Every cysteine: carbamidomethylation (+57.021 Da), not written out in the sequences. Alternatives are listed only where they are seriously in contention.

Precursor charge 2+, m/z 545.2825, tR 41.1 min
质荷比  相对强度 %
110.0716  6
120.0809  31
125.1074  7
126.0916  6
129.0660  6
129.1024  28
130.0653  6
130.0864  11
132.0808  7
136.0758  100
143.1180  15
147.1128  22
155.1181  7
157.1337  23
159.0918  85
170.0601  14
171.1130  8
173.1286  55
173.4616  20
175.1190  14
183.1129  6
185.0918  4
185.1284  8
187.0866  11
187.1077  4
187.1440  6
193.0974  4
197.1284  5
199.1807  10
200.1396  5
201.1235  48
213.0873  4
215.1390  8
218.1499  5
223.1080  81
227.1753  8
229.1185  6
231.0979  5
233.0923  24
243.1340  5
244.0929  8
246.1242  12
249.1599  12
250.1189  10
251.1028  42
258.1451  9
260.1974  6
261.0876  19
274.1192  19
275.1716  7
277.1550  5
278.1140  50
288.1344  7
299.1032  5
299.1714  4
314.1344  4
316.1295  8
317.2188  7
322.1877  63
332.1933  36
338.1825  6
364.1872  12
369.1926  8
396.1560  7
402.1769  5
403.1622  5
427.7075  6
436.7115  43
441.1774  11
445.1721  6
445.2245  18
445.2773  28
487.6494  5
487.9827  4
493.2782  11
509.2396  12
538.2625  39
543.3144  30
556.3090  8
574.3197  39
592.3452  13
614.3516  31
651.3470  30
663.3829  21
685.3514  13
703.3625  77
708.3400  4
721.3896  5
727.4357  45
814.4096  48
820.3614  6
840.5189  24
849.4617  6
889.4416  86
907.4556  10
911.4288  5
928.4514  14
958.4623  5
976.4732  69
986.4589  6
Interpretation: LSWEELGQK
Confidence in the match: high, 99%
Alternatives: none in contention
Modifications: none
Calculated monoisotopic mass: 1088.5502 Da
Precursor error: +0.2 ppm
Share of listed intensity explained: 38%
Bonds covered: 8 of 8
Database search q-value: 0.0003
Neutral mass: 1088.550 Da
Stretches of unproven order: none
Fragment assignments:
mz,ion
129.1024,y1-H2O
130.0864,y1-NH3
147.1128,y1
159.0918,imm W
173.1286,a2
183.1129,b2-H2O
201.1235,b2
258.1451,y2-NH3
275.1716,y2
299.1714,LGQ internal
332.1933,y3
369.1926,b3-H2O
403.1622,SWE internal
436.7115,y7-NH3(2+)
445.1721,WEE internal
445.2245,y7(2+)
445.2773,y4
556.3090,y5-H2O
574.3197,y5
685.3514,y6-H2O
703.3625,y6
889.4416,y7
958.4623,y8-H2O
976.4732,y8

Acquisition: Benchmarking of proteomic stable isotope probing: peptides from E. coli grown with defined 13C enrichment (2%, 5%, 50%) were spiked into mouse fecal microbiome peptides at 10:1 or 100:1 ratios, in triplicate. The aim was to assess detection and atom% quantification of labeled peptides in a complex community background. Experimental condition: organism: mouse gut microbiome with Escherichia coli spike-in; material: feces peptides spiked with E. coli peptides; treatment: 13C-labeled E. coli peptide spike-in; dose: 2 atom% 13C. The digesting enzyme was trypsin. How were the spectra acquired? On Orbitrap Fusion, using HCD.